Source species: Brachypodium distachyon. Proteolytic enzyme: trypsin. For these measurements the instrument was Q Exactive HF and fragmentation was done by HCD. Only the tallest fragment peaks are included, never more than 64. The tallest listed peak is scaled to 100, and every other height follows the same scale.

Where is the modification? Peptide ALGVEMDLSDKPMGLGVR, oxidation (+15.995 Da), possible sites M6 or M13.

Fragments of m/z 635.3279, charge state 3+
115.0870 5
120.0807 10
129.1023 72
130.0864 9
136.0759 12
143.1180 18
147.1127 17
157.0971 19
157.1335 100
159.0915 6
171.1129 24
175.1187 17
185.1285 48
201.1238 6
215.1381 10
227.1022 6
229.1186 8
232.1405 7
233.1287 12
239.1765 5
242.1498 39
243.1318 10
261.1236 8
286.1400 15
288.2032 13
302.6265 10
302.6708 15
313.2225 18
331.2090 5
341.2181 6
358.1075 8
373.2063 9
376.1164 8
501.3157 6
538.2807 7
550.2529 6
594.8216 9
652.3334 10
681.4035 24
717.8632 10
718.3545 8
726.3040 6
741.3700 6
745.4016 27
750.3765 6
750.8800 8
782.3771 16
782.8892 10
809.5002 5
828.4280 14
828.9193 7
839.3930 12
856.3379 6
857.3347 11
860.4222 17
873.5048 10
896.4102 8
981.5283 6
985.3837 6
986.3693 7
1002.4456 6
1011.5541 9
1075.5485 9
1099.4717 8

The ions y12 2+ at 652.3334, y7 at 745.4016 and y8 at 873.5048 fit M13 and not M6. With the modification at M13, the peptide reads ALGVEMDLSDKPM[+15.9949]GLGVR.

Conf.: very strong
Ions assigned: 157.1335 -> a2 | 175.1187 -> y1 | 185.1285 -> b2 | 242.1498 -> b3 | 286.1400 -> internal-GVE | 313.2225 -> a4 | 331.2090 -> y3 | 341.2181 -> b4 | 358.1075 -> internal-EMD-H2O | 373.2063 -> y7 2+ | 376.1164 -> internal-EMD | 501.3157 -> y5 | 538.2807 -> y10 2+ | 594.8216 -> y11 2+ | 652.3334 -> y12 2+ | 681.4035 -> y7-CH4SO | 717.8632 -> y13 2+ | 745.4016 -> y7 | 750.3765 -> y14-CH4SO 2+ | 750.8800 -> y14-CH4SO 2+ M+1 | 782.3771 -> y14 2+ | 809.5002 -> y8-CH4SO | 828.4280 -> y16-CH4SO 2+ | 860.4222 -> y16 2+ | 873.5048 -> y8 | 1011.5541 -> y10-CH4SO | 1075.5485 -> y10